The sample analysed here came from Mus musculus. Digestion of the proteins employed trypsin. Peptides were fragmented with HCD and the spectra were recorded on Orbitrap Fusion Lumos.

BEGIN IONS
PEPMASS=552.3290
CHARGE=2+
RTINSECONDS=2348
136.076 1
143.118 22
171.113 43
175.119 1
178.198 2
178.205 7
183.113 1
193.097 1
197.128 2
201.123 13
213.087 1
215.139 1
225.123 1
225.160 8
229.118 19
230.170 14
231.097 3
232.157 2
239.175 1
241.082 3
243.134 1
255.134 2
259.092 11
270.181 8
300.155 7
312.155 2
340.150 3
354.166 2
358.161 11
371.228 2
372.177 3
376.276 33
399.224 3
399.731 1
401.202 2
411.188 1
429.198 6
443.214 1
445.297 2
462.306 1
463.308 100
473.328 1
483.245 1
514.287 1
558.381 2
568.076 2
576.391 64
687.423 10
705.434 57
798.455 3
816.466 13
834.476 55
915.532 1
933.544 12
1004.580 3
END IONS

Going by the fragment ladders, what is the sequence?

Neutral precursor mass: 1102.643 Da, from m/z 552.3290 at charge 2+.

Take water plus a proton (19.018) as the start and read the y series from the C-terminus:
y1 376.276: +357.258 = K(+229.16)
y2 463.308: +87.032 = S
y3 576.391: +113.083 = L/I
y4 705.434: +129.043 = E
y5 834.476: +129.042 = E
y6 933.544: +99.068 = V
y7 1004.580: +71.036 = A
Final y -> MH+: 99.07 = V

Here is the b series, read from the N-terminus and starting from a proton (1.007):
b2 171.113: +170.106 = possibly A + V, or G + L/I (order not shown)
b3 270.181: +99.068 = V
b4 399.224: +129.043 = E

The matched peptide is VAVEELSK(tmt), calculated mass 1102.644 Da. The masses do not tell L from I, so that choice is not read from the ladders.

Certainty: firm
Fragment assignments:
- y1, 376.276
- y2, 463.308
- y3, 576.391
- y4, 705.434
- y5, 834.476
- y6, 933.544
- y7, 1004.580
- b2, 171.113
- b3, 270.181
- b4, 399.224
- y2-H2O, 445.297
- y3-H2O, 558.381
- y4-H2O, 687.423
- y5-H2O, 816.466
- y6-H2O, 915.532
- a2, 143.118
- a4, 371.228
- LS-H2O internal, 183.113
- LS internal, 201.123
- EL-CO internal, 215.139
- EL-H2O internal, 225.123
- VE internal, 229.118
- EE-CO internal, 231.097
- EE-H2O internal, 241.082
- EL internal, 243.134
- EE internal, 259.092
- AVE internal, 300.155
- VEE-H2O internal, 340.150
- EEL-H2O internal, 354.166
- VEE internal, 358.161
- EEL internal, 372.177
- AVEE internal, 429.198
- cleaved tag, 230.170